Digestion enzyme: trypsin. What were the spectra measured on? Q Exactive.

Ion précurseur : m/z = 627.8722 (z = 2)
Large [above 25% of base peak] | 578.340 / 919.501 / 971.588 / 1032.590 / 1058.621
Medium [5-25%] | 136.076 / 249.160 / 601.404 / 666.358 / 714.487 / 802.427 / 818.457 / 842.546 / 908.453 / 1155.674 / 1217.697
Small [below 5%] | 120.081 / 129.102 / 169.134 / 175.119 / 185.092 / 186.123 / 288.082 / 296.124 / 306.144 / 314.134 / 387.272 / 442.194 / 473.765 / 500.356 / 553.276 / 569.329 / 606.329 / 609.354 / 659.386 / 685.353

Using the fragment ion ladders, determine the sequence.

The precursor appears at m/z 627.8722 with charge 2+; its neutral mass is 1253.730 Da.

y ladder from the C-terminus, baseline water + proton = 19.018:
y1 175.119: +156.101 = R
y3 387.272: +212.153 = a gap that could be L/I + V
y4 500.356: +113.084 = L/I
y5 601.404: +101.048 = T
y6 714.487: +113.083 = L/I
y7 842.546: +128.059 = Q
y8 971.588: +129.042 = E
y9 1058.621: +87.033 = S
y10 1155.674: +97.053 = P
Delta (MH+ - last y): 99.06 = V

The steps fix VPSEQLTL[gap 212.153]R, where a mass stands for residues that they leave open. L = Leu or Ile.

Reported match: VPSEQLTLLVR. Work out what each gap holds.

- LV: calculated 212.152, observed 212.153
The peptide's calculated mass is 1253.734 Da.

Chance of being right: 0.99
Annotation: 1058.62 is y9 | 578.34 is y10^2 | 971.59 is y8 | 842.55 is y7 | 1155.67 is y10 | 714.49 is y6 | 601.40 is y5 | 569.33 is y10-18^2 | 500.36 is y4 | 442.19 is internal PSEQ | 175.12 is y1 | 387.27 is y3 | 185.09 is internal PS | 314.13 is internal PSE | 296.12 is internal PSE-18 | 169.13 is a2